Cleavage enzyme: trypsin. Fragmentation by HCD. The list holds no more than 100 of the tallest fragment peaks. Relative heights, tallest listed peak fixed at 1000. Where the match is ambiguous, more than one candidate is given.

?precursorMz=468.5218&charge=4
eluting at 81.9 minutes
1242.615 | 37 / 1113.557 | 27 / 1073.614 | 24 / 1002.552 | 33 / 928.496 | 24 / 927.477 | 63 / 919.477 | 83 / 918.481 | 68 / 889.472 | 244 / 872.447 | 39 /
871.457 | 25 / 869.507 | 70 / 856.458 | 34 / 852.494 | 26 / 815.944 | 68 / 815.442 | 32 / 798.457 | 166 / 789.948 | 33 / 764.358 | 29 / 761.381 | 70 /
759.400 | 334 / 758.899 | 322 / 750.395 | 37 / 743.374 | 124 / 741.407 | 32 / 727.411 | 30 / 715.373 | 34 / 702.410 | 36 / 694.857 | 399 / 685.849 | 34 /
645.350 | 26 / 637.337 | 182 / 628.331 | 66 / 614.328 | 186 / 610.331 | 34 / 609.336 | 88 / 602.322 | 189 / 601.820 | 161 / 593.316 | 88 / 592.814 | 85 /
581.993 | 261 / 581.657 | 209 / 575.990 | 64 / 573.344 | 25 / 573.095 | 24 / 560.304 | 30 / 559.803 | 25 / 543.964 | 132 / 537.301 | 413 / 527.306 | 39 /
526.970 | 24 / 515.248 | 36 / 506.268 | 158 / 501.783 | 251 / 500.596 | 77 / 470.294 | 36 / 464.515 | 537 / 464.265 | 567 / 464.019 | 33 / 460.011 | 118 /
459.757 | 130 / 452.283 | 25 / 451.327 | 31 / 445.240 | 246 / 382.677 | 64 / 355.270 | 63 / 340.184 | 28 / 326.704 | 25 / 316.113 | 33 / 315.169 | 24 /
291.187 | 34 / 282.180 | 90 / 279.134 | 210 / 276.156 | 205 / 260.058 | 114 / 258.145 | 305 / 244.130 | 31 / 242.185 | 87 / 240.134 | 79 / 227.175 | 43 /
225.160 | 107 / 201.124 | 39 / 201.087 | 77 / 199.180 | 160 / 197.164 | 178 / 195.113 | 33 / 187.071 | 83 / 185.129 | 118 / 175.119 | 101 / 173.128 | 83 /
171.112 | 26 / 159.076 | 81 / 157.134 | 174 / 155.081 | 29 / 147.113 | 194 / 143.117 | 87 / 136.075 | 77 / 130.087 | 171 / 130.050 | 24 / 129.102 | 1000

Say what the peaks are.
129.102 → y1-H2O
464.265 → precursor-NH3^4
464.515 → precursor-NH3^4 M+1
537.301 → y9^2
694.857 → y12^2
759.400 → y13^2 M+1
758.899 → y13^2
258.145 → y2-H2O
581.993 → y15^3 M+1
501.783 → y8^2
445.240 → y7^2
889.472 → y7
581.657 → y15^3
276.156 → y2
147.113 → y1
602.322 → y10^2 M+1
637.337 → y11^2
157.134 → int. AL-CO
130.087 → y1-NH3
601.820 → y10^2
199.180 → int. LL-CO
506.268 → y13^3
543.964 → y14^3
185.129 → int. AL
225.160 → b2-NH3
593.316 → y10-NH3^2
242.185 → b2
592.814 → y10-H2O^2
187.071 → int. DA
173.128 → int. LS-CO
159.076 → int. DA-CO
201.087 → int. AE
869.507 → b8
628.331 → y11-H2O^2
355.270 → b3
227.175 → int. LL
872.447 → y7-NH3
201.124 → int. LS
750.395 → y13-NH3^2
470.294 → int. LLKD
685.849 → y12-H2O^2
291.187 → b5-NH3^2
316.113 → int. DAE
464.019 → precursor-H2O^4
1002.552 → y8
789.948 → b14-NH3^2
815.442 → y14^2
244.130 → int. KD
852.494 → b8-NH3
871.457 → y7-H2O
326.704 → b6-NH3^2

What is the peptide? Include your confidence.
KLLKDAEALSQRLEEK [confident, 99%]

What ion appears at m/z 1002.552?
The peak at m/z 1002.552 is assigned to y8, which represents the last 8 residues (LSQRLEEK), charge 1+.

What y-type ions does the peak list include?
y1, y2, y7, y8, y9, y10, y11, y12, y13, y14 and y15.

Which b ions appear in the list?
b2, b3 and b8.